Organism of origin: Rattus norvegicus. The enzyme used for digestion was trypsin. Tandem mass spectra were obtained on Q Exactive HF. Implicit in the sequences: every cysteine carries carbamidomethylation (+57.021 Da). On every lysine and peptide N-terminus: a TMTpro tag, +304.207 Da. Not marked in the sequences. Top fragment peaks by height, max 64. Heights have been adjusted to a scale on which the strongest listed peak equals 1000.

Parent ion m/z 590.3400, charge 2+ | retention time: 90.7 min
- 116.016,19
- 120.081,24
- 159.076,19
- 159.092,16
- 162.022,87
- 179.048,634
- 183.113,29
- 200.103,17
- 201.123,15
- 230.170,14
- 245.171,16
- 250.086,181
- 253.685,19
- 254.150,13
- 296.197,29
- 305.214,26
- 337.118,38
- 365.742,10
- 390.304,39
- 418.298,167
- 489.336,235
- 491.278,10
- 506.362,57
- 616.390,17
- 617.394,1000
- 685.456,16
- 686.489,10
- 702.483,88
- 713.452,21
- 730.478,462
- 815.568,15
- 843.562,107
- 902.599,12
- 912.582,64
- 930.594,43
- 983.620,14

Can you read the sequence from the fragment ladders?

Neutral precursor mass: 1178.665 Da, from m/z 590.3400 at charge 2+.

y ladder (C-terminus first), start = water + proton (19.018):
y1 179.048: +160.030 = C(+57.02)
y2 250.086: +71.038 = A
y3 337.118: +87.032 = S
What remains between the final y ion and the whole peptide (MH+)? 842.55 = a gap, left open

b ladder (N-terminus first), start = proton (1.007):
b1 418.298: +417.291 = L/I with the terminal +304.21
b2 489.336: +71.038 = A
b3 617.394: +128.058 = Q
b4 730.478: +113.084 = L/I
b5 843.562: +113.084 = L/I
b6 930.594: +87.032 = S
The last b ion falls 231.07 short of MH+ minus water, which corresponds to a mass that would fit A + C(+57.02)

Calculated mass 1178.665 Da; matched peptide LAQILSAC. The steps do not tell L from I, so the letters chosen there are not shown by the ladders.

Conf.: very high
Ions assigned:
159.076  internal SA
179.048  y1
183.113  internal LS-H2O
200.103  internal AQ
201.123  internal LS
250.086  y2
305.214  intact tag
337.118  y3
390.304  a1
418.298  b1
489.336  b2
617.394  b3
702.483  a4
713.452  b4-NH3
730.478  b4
815.568  a5
843.562  b5
902.599  a6
912.582  b6-H2O
930.594  b6
983.620  b7-H2O